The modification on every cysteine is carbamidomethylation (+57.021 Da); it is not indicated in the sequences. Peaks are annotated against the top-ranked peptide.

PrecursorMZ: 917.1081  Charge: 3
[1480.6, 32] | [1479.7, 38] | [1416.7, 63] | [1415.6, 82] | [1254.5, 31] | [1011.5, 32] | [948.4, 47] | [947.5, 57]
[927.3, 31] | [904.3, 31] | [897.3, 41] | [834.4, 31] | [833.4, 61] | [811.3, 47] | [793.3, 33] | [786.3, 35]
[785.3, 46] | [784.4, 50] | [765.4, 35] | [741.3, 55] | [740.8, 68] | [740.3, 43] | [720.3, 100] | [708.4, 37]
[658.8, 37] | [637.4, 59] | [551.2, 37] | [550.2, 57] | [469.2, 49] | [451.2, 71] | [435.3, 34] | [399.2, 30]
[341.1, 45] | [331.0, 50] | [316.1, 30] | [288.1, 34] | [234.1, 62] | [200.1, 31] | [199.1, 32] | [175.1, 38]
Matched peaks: y1 175.1; y2 288.1; y3 451.2; y4 550.2; y5 637.4; y6 784.4; y7 897.3; y8 1011.5; y12 1479.7; y12++ 740.8; b6 811.3; b15++ 927.3; b6-H2O 793.3; a2 234.1; y12 isotope 1480.6
Assignment: NFSFWEFAQIPENQNIM[Oxidation]SVYLR, good, 90%
Modifications: oxidation on M17; Theoretical neutral mass: 2748.3006 Da; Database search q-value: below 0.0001; Protein's organism: Trichodesmium erythraeum; Measured neutral mass: 2748.302 Da; Residues the ladder does not order: N1-E6, F7-I10, P11-Q14

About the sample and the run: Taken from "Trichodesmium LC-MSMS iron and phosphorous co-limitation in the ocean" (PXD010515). Sample species: Trichodesmium erythraeum IMS101. Sample conditions: strain: IMS101. Protease for the digest: trypsin. Instrument for these spectra: Orbitrap Fusion. Fragment masses are of low resolution, good to about 0.5 m/z.